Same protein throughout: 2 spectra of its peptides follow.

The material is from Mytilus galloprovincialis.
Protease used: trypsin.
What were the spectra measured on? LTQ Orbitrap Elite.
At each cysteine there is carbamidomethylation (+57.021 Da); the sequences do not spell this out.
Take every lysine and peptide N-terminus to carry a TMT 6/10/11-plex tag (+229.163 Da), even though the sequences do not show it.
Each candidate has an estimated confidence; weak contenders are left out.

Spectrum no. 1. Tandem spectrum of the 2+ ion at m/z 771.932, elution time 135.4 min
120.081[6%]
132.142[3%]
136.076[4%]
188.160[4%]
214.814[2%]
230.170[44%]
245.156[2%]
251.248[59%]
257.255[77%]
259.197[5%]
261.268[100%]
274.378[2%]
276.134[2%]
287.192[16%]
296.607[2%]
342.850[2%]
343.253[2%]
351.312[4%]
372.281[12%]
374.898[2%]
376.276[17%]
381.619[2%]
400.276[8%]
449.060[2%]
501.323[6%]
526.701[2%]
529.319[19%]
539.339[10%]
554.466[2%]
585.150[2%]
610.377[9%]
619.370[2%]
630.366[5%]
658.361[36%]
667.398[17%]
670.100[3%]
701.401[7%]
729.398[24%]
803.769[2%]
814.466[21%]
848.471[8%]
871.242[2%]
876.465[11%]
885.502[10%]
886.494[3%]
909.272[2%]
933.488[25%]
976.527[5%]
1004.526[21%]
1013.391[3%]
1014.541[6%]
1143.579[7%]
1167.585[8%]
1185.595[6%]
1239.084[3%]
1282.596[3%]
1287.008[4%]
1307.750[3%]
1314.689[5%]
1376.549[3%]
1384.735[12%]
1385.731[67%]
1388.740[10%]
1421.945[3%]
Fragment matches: 376.28 y1+ +K, 539.34 y2+ +Y, 610.38 y3+ +A, 667.40 y4+ +G, 814.47 y5+ +F, 885.50 y6+ +A, 1014.54 y7+ +E, 1143.58 y8+ +E, 287.19 b1+ +G, 400.28 b2+ +I, 529.32 b3+ +E, 658.36 b4+ +E, 729.40 b5+ +A, 876.47 b6+ +F, 933.49 b7+ +G, 1004.53 b8+ +A, 1167.59 b9+ +Y, 259.20 a1+, 372.28 a2+, 501.32 a3+, 630.37 a4+, 701.40 a5+, 848.47 a6+, 976.53 a8+, 276.13 int AFG, 120.08 imm. F, 136.08 imm. Y, 230.17 whole tag
Rank 1: GIEEAFGAYK - 99%

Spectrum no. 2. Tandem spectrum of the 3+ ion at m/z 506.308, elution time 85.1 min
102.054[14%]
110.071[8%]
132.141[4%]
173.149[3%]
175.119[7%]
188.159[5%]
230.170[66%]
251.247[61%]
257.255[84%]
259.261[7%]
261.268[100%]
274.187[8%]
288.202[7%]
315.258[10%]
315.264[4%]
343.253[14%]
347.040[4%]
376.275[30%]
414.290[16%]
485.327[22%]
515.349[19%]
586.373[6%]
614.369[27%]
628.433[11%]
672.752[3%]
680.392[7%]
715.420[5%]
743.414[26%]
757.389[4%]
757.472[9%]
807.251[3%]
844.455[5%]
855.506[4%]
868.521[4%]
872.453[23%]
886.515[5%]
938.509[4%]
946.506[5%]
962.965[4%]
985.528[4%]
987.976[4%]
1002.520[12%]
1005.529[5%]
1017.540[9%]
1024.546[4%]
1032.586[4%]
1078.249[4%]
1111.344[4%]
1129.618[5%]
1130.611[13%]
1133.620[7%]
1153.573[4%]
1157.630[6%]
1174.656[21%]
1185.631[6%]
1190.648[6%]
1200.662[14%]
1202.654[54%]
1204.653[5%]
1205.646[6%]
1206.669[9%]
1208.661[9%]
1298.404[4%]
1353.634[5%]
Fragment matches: 376.28 y1+ +K, 1032.59 y6+, 1174.66 y8+ +AA, 343.25 b1+ +L, 414.29 b2+ +A, 485.33 b3+ +A, 614.37 b4+ +E, 743.41 b5+ +E, 872.45 b6+ +E, 515.35 y2-NH3+, 628.43 y3-NH3+, 757.47 y4-NH3+, 886.52 y5-NH3+, 1157.63 y8-NH3+, 315.26 a1+, 586.37 a4+, 715.42 a5+, 844.46 a6+, 102.05 imm. E, 230.17 whole tag
Rank 1: LAAEEELRK - 99%

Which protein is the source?
IF rod domain-containing protein (MGAL_10B045472, A0A8B6FYZ0).

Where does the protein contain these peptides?
GIEEAFGAYK (263-272), LAAEEELRK (326-334).

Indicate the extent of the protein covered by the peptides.
A total of 19 of 519 residues (4%).